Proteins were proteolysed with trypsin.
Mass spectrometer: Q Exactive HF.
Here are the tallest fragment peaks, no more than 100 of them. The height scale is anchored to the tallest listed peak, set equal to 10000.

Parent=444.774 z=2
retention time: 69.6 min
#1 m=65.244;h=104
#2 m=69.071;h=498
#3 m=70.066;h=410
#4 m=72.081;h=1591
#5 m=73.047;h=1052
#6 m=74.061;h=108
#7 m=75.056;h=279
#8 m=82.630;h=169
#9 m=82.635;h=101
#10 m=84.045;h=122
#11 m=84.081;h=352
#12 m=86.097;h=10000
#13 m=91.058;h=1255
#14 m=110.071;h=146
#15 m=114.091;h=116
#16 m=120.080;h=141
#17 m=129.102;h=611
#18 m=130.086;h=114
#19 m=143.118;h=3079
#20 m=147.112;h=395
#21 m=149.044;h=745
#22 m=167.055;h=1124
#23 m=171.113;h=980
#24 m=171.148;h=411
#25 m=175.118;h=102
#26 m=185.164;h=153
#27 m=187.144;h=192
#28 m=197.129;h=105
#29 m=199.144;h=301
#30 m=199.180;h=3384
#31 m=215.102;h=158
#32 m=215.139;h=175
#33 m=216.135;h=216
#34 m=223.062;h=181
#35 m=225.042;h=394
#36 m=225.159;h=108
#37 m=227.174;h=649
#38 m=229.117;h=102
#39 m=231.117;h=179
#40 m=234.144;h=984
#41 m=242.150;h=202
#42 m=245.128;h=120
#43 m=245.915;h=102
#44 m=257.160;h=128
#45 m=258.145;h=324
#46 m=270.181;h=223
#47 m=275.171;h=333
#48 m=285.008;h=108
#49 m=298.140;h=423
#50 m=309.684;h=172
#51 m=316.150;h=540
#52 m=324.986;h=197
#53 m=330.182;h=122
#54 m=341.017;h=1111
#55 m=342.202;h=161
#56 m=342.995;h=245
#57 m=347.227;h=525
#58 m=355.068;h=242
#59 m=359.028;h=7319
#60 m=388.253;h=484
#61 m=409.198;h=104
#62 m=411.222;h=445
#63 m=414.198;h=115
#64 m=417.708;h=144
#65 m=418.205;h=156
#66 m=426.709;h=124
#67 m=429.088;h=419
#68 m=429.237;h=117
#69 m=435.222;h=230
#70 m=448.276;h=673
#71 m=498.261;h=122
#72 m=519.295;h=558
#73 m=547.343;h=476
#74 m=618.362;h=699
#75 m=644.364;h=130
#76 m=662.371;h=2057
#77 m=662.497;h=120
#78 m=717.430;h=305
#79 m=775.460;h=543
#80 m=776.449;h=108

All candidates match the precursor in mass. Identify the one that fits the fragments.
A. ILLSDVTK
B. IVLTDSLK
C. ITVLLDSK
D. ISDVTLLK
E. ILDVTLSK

E
How many b and y ions match? 5 for A, 3 for B, 4 for C, 3 for D and 9 for E.

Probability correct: 0.99
Annotated peaks:
- 86.10: L/I immonium
- 199.18: a2
- 662.37: y6
- 72.08: V immonium
- 234.14: y2
- 448.28: y4
- 227.17: b2
- 129.10: y1-H2O
- 775.46: y7
- 316.15: internal-DVT
- 347.23: y3
- 547.34: y5
- 298.14: internal-DVT-H2O
- 147.11: y1
- 84.08: K-NH3 immonium
- 216.14: y2-H2O
- 187.14: internal-TL-CO
- 215.14: internal-TL
- 342.20: b3
- 215.10: internal-DV
- 644.36: y6-H2O
- 429.24: internal-LDVT
- 130.09: y1-NH3
- 74.06: T immonium
- 197.13: internal-TL-H2O
- 229.12: internal-LD